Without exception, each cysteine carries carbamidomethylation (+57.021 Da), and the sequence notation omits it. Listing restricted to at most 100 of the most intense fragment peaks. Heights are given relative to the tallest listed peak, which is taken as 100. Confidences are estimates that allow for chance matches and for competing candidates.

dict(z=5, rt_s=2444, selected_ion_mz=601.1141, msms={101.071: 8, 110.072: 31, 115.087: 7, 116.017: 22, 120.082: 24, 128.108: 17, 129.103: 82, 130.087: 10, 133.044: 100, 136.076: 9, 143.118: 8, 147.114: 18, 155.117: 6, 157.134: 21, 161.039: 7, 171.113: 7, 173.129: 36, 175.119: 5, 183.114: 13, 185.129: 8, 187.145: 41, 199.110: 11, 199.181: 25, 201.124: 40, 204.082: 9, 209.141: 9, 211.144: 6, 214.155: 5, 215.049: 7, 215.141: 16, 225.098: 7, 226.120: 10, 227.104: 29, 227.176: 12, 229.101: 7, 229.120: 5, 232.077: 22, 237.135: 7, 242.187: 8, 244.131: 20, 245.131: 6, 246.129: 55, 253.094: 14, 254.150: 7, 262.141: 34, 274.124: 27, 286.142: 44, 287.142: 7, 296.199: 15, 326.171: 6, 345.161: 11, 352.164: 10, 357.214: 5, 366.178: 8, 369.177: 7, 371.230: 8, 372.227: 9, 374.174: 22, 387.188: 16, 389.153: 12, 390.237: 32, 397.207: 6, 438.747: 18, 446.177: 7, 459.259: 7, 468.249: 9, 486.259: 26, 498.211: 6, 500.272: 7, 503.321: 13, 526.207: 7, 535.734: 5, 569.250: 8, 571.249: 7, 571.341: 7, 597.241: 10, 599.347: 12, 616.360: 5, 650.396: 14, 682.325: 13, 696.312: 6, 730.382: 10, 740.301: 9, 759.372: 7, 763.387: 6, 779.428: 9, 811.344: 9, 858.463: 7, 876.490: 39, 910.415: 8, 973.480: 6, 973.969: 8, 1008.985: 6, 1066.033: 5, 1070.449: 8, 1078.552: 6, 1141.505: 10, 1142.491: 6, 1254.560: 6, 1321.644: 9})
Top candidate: VTLGDLCLLACLDHVDKSDPEFLKDK, 99%
Chemical formula: C131H213N33O43S2
Mass error: +13.5 ppm
Explained intensity: 54%
Backbone bonds with an ion: 15 of 25
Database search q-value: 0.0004
Precursor neutral mass: 3000.534 Da
Ion assignments:
m/z 110.07: H immonium
m/z 120.08: F immonium
m/z 129.10: y1-H2O
m/z 130.09: y1-NH3
m/z 133.04: C(cam) immonium
m/z 147.11: y1
m/z 173.13: a2
m/z 183.11: b2-H2O
m/z 201.12: b2
m/z 244.13: y2-H2O
m/z 262.14: y2
m/z 286.14: int(LGD)
m/z 296.20: b3-H2O
m/z 345.16: int(LAC)
m/z 352.16: int(DHV)
m/z 357.21: int(LKD)
m/z 366.18: int(LDH)
m/z 371.23: b4
m/z 372.23: y3-H2O
m/z 374.17: int(PEF)
m/z 387.19: int(TLGD)
m/z 389.15: int(DLC)
m/z 390.24: y3
m/z 438.75: y7²⁺
m/z 468.25: b5-H2O
m/z 486.26: b5
m/z 503.32: y4
m/z 526.21: int(CLDH)
m/z 599.35: b6
m/z 650.40: y5
m/z 730.38: int(PEFLKD)
m/z 759.37: b7
m/z 779.43: y6
m/z 858.46: y7-H2O
m/z 876.49: y7
m/z 973.48: y16²⁺
m/z 1008.99: y17²⁺
m/z 1078.55: y9

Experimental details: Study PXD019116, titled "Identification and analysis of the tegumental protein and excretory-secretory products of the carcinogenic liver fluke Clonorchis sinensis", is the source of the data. Species in the dataset: Rattus norvegicus and Clonorchis sinensis. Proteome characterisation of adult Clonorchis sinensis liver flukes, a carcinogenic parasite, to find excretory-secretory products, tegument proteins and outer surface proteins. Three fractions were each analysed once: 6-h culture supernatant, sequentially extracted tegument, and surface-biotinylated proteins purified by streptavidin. Digestion: trypsin. Analysis was carried out on LTQ Orbitrap Elite.